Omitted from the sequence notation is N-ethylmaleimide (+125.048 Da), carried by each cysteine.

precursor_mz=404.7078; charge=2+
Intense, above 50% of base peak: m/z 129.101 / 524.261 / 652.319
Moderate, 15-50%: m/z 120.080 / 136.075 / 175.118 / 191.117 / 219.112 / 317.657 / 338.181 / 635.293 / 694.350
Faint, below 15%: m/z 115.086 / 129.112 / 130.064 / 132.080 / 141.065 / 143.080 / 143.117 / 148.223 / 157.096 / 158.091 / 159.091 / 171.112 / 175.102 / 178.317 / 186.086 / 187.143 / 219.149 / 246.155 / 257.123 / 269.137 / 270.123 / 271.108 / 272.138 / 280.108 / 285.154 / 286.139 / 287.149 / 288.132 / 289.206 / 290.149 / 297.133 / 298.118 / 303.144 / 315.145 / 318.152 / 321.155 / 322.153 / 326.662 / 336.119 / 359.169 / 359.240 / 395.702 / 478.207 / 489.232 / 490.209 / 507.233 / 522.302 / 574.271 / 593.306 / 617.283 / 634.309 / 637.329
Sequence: VGAGWYR
P(correct): 80%
Matched peaks: 129.10 -> a2, 129.11 -> immonium R, 136.08 -> immonium Y, 157.10 -> b2, 158.09 -> y1-NH3, 159.09 -> immonium W, 175.12 -> y1, 186.09 -> int GAG, 285.15 -> b4, 315.15 -> int AGW, 318.15 -> y5-NH3²⁺, 321.16 -> y2-NH3, 326.66 -> y5²⁺, 338.18 -> y2, 395.70 -> parent-H2O²⁺, 478.21 -> int AGWY, 507.23 -> y3-NH3, 524.26 -> y3, 635.29 -> y5-NH3, 652.32 -> y5

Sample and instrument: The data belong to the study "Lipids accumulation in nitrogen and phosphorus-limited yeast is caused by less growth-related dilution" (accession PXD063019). The study covers Yarrowia lipolytica and Rhodotorula toruloides. Recorded for this sample: strain: IFO0880; material: cells; method: label-free data-dependent acquisition, Orbitrap Fusion Lumos. Digestion protease: trypsin. Fragmentation technique: HCD.